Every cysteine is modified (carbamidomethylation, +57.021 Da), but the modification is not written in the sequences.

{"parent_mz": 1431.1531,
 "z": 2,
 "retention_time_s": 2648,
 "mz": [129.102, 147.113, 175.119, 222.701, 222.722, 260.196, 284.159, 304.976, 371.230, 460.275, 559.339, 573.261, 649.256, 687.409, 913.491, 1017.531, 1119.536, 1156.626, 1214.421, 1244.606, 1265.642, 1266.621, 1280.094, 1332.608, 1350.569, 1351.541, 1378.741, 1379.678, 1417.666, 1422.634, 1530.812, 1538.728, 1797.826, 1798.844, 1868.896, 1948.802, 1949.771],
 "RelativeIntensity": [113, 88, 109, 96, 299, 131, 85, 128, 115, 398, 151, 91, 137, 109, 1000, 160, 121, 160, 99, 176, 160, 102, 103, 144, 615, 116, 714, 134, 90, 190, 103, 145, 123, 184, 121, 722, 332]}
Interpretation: SSQASGMSEQASATCPPRDPEQVAELK [fairly confident]
Mods: only the fixed ones
Calculated monoisotopic mass: 2860.2967 Da
Bond coverage: 10 of 26
Protein: General vesicular transport factor p115 (Uso1, Q9Z1Z0)
Stretches of unproven order: S1-Q3, A4-M7, S8-Q10, A11-C15, P16-D19, P20-E21, A24-E25
What each peak is: 129.102 [y1-H2O], 147.113 [y1], 260.196 [y2], 371.230 [y3-H2O], 460.275 [y4], 559.339 [y5], 649.256 [b7], 687.409 [y6], 913.491 [y8], 1280.094 [y24++], 1378.741 [y12], 1422.634 [prec-NH3++], 1868.896 [y17], 1948.802 [b19]

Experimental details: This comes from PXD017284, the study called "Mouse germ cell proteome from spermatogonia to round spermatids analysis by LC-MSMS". Taxon: Mus musculus. Lysis in urea/thiourea/SDS buffer, DTT reduction, IAM alkylation, trypsin digestion; high-pH reversed-phase fractionation into five fractions; Ultimate 3000 nanoLC with Q Exactive HF data-dependent MS/MS. Conditions of this sample: material: male germ cells; fraction: fraction 1. Peptides were generated by digestion with trypsin. The measurements used Q Exactive HF as the mass spectrometer and HCD for fragmentation.